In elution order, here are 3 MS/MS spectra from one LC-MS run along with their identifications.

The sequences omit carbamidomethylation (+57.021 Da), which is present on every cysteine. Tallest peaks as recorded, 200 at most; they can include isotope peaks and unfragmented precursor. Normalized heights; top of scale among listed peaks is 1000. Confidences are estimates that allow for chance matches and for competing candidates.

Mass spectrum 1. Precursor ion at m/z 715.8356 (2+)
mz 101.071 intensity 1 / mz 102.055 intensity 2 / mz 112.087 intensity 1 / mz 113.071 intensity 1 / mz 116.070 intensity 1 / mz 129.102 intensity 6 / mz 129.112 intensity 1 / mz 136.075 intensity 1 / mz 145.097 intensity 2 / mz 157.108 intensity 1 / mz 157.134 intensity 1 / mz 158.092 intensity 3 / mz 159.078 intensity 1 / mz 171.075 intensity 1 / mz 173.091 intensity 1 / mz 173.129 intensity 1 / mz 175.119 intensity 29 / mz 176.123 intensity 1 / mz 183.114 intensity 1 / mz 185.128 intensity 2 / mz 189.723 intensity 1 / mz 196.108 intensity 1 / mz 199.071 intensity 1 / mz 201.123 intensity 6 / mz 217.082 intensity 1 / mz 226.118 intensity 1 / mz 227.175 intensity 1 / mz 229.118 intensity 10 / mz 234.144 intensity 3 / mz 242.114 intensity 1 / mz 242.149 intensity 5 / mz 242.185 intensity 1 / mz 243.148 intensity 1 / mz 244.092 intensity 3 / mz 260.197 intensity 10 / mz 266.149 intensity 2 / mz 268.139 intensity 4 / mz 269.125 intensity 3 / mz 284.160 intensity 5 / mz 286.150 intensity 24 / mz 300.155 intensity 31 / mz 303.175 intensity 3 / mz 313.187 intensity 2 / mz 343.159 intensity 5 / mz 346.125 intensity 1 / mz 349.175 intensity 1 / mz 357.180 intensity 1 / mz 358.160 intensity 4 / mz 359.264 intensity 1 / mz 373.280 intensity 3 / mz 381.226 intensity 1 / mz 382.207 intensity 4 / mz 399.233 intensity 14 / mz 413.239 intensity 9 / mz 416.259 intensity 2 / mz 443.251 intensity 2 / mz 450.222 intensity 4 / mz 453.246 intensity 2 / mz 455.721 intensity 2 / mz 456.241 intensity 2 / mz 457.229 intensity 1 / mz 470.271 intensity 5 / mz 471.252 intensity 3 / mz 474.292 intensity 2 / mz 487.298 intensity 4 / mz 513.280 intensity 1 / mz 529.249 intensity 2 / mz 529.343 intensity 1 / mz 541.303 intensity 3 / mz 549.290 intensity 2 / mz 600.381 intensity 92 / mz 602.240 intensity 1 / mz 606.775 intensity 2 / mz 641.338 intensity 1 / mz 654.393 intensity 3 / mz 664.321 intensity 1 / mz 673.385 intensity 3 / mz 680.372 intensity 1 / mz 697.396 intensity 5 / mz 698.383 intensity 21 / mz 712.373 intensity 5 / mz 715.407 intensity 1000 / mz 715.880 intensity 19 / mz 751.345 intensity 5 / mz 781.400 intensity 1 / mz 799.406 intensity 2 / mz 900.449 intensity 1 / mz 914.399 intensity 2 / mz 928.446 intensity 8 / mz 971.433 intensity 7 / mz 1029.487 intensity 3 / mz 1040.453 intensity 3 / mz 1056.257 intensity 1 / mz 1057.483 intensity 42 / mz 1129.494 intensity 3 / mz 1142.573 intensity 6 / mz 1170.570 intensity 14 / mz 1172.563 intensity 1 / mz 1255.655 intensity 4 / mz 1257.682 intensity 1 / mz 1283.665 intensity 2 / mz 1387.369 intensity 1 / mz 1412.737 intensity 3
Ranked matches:
1. LSTASGYSDVTDSK	0.90
Observed mass: 1429.657 Da
Order taken from the database: L1-S2, A4-S5, S13-K14
Peaks accounted for: 234.144 = y2 +SK, 349.175 = y3 +D, 450.222 = y4 +T, 549.290 = y5 +V, 664.321 = y6 +D, 751.345 = y7 +S, 914.399 = y8 +Y, 971.433 = y9 +G, 1129.494 = y11 +AS, 201.123 = b2 +LS, 129.102 = y1-H2O, 1040.453 = y10-H2O, 606.775 = y12-H2O²⁺, 183.114 = b2-H2O, 284.160 = b3-H2O, 173.129 = a2, 136.075 = imm(Y)

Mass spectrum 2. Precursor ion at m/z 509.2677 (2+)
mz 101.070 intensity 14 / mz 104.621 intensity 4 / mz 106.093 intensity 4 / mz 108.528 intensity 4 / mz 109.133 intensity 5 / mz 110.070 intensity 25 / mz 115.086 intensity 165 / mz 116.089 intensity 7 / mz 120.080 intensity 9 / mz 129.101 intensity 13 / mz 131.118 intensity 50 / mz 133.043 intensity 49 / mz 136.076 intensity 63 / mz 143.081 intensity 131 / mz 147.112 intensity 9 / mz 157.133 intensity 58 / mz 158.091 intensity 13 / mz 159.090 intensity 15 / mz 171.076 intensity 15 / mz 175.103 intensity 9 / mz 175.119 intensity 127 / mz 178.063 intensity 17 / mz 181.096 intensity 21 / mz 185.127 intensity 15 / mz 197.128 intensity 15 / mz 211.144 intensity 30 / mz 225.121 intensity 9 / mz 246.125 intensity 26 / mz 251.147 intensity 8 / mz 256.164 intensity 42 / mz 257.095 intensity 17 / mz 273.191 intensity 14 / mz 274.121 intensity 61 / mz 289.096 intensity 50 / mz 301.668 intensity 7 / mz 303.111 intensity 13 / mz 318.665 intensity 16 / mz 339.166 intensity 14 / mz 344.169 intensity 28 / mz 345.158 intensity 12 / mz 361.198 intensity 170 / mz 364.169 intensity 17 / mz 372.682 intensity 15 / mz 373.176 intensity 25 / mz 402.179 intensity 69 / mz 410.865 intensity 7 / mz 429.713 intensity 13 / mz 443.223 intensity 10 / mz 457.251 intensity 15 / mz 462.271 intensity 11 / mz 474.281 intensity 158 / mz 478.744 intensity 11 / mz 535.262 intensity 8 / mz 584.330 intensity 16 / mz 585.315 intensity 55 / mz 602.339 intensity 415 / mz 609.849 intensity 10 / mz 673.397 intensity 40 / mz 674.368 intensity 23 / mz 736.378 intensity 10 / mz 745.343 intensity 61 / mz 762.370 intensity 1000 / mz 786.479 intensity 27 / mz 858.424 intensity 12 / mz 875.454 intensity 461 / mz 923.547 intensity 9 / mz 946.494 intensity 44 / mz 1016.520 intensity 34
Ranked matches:
1. AALCQLWR	0.99
Observed mass: 1016.521 Da
Order taken from the database: none
Peaks accounted for: 175.119 = y1 +R, 361.198 = y2 +W, 474.281 = y3 +L, 602.339 = y4 +Q, 762.370 = y5 +C, 875.454 = y6 +L, 946.494 = y7 +A, 143.081 = b2 +AA, 256.164 = b3 +L, 158.091 = y1-NH3, 344.169 = y2-NH3, 457.251 = y3-NH3, 584.330 = y4-H2O, 585.315 = y4-NH3, 745.343 = y5-NH3, 373.176 = y5-NH3²⁺, 858.424 = y6-NH3, 429.713 = y6-NH3²⁺, 115.086 = a2, 157.133 = internal AL-CO, 185.127 = internal AL, 246.125 = internal LC-CO, 274.121 = internal LC, 289.096 = internal CQ, 345.158 = internal ALC, 402.179 = internal LCQ, 101.070 = imm(Q), 133.043 = imm(C(cam)), 159.090 = imm(W), 116.089 = a2 iso1

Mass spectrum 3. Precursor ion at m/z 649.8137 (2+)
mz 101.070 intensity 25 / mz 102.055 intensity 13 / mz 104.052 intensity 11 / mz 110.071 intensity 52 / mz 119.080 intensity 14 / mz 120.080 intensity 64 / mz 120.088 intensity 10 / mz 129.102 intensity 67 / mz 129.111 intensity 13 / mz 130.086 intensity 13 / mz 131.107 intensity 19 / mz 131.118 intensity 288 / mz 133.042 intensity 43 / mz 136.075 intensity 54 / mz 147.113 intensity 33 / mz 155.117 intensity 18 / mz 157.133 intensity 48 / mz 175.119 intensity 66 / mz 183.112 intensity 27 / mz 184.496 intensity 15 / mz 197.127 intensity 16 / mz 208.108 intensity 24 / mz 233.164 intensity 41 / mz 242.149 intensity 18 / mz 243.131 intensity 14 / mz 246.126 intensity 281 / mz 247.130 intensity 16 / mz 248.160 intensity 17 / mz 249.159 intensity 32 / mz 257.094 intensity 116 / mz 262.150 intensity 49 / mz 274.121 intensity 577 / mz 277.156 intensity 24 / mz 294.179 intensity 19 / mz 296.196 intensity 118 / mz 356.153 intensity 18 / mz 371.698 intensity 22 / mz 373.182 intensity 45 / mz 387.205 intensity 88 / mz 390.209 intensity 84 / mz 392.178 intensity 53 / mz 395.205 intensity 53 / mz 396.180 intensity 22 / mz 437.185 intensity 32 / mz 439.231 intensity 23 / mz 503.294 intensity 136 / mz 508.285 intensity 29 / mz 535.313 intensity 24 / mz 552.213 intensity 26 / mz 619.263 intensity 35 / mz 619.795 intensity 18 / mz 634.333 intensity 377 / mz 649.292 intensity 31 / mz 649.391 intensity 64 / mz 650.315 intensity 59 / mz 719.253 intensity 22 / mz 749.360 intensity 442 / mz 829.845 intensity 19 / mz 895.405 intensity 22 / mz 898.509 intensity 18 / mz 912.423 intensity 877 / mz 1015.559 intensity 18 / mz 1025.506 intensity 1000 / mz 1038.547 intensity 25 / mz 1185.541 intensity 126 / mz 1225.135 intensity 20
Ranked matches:
1. LCLYDMIQSR	0.99
Observed mass: 1297.613 Da
Order taken from the database: none
Peaks accounted for: 175.119 = y1 +R, 262.150 = y2 +S, 390.209 = y3 +Q, 503.294 = y4 +I, 634.333 = y5 +M, 749.360 = y6 +D, 912.423 = y7 +Y, 1025.506 = y8 +L, 1185.541 = y9 +C, 274.121 = b2 +LC, 387.205 = b3 +L, 373.182 = y3-NH3, 246.126 = a2, 242.149 = internal IQ, 249.159 = internal LY-CO, 277.156 = internal LY, 392.178 = internal LYD, 437.185 = internal CLY, 552.213 = internal CLYD, 101.070 = imm(Q), 104.052 = imm(M), 133.042 = imm(C(cam)), 136.075 = imm(Y), 247.130 = a2 iso1

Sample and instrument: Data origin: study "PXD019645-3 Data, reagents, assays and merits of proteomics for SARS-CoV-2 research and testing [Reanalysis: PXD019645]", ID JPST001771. Sample details: material: cells. Digestion enzyme: trypsin. The mass spectrometer was Orbitrap Fusion Lumos.